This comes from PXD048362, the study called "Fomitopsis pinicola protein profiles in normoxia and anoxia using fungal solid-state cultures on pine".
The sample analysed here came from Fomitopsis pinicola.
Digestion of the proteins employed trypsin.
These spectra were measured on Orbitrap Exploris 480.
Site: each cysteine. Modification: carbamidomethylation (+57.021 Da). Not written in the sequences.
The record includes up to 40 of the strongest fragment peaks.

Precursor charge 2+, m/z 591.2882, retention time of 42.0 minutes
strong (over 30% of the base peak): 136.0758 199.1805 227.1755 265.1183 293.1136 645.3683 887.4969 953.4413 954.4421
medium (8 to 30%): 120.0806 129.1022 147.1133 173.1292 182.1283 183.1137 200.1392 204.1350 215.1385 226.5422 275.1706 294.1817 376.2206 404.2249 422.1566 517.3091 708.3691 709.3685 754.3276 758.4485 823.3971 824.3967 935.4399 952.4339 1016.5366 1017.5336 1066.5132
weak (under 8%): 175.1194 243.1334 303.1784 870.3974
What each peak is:
ion	m/z
y_1 +K	147.1133
y_2 +F	294.1817
y_6	754.3276
y_8 +SL	954.4421
y_1-H2O	129.1022
b_8-H2O	870.3974
a_2	200.1392
F immonium	120.0806
Call: QVSLSEEDFK
Reliability: fairly high
Competing matches: none found
Modified residues: none | Molecular formula: C51H80N12O20 | Theoretical neutral mass: 1180.5612 Da | Intensity explained: 20% | Backbone bonds with an ion: 4 of 9 | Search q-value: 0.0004 | Protein match: NADP-dependent oxidoreductase domain-containing protein (FOMPIDRAFT_1022863, S8FMI1) | Location: 275-284 | Precursor neutral mass: 1180.562 Da | Order taken from the database: Q1-V2, S3-L4, S5-D8
Another precursor seems to contribute: YEELQITAGR, charge 2, m/z 590.31; its peaks: y_1 175.1194, b_2 293.1136, y_3 303.1784, y_4 404.2249, b_3 422.1566, y_5 517.3091, y_6 645.3683, y_7 758.4485, y_8 887.4969, y_9 1016.5366